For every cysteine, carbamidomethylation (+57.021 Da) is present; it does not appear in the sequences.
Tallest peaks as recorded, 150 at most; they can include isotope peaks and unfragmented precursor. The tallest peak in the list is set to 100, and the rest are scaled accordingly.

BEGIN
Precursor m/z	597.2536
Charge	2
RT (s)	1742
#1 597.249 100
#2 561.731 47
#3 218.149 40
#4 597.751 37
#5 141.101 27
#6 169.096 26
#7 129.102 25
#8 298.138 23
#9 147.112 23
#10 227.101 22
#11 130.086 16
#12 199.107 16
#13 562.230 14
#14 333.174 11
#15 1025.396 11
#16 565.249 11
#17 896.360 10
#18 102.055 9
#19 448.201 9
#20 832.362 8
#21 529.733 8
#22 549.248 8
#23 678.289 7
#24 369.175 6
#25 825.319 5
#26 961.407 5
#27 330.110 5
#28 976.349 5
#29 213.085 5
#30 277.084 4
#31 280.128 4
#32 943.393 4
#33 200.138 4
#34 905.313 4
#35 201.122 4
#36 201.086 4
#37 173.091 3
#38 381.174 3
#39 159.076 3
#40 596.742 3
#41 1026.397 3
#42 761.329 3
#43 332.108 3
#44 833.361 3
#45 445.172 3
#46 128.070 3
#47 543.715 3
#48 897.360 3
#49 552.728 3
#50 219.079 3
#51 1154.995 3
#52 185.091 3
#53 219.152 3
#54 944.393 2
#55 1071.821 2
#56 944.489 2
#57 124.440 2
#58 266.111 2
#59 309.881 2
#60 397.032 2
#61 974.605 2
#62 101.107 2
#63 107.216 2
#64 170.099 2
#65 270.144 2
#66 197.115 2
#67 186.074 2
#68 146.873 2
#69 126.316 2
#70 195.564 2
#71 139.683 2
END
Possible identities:
1) APEAM[+15.9949]ETDDAK | 99%
PTMs: oxidation on M5 | Molecular formula: C47H76N12O22S | Precursor mass error: +0.7 ppm | Intensity explained: 89% | Cleavages seen: 10 of 10 | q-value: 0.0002 | From protein: BMA-HSP-110 (bma-hsp-110, A0A0K0IYH1) | Protein positions: 515-525 | Taxon: Brugia malayi
Matched peaks: 101.107 (immonium K), 102.055 (immonium E), 129.102 (y1-H2O), 130.086 (y1-NH3), 141.101 (a2), 147.112 (y1), 169.096 (b2), 170.099 (b2 13C), 173.091 (internal EA-CO), 199.107 (internal PE-CO), 200.138 (y2-H2O), 201.086 (internal EA), 201.122 (y2-NH3), 218.149 (y2), 219.079 (internal AM[+15.9949]), 219.152 (y2 13C), 227.101 (internal PE), 270.144 (a3), 277.084 (internal M[+15.9949]E), 280.128 (b3-H2O), 298.138 (b3), 332.108 (internal TDD), 333.174 (y3), 369.175 (b4), 445.172 (internal PEAM[+15.9949]), 448.201 (y4), 529.733 (y10-CH4SO++), 549.248 (y5), 552.728 (y10-H2O++), 561.731 (y10++), 562.230 (y10++ 13C), 565.249 (p-CH4SO++), 597.249 (p++), 597.751 (p++ 13C), 678.289 (y6), 761.329 (y7-CH4SO), 825.319 (y7), 832.362 (y8-CH4SO), 833.361 (y8-CH4SO 13C), 896.360 (y8), 897.360 (y8 13C), 961.407 (y9-CH4SO), 976.349 (b9), 1025.396 (y9), 1026.397 (y9 13C)

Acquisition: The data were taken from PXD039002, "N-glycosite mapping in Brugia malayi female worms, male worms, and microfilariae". The sample comes from Brugia malayi. Recorded for this sample: material: whole worms; time: adult male; treatment: PNGase F deglycosylation in 18O water; extract: total tryptic peptides (no enrichment). Enzyme used for proteolysis: trypsin. The mass spectrometer used for acquisition was Q Exactive.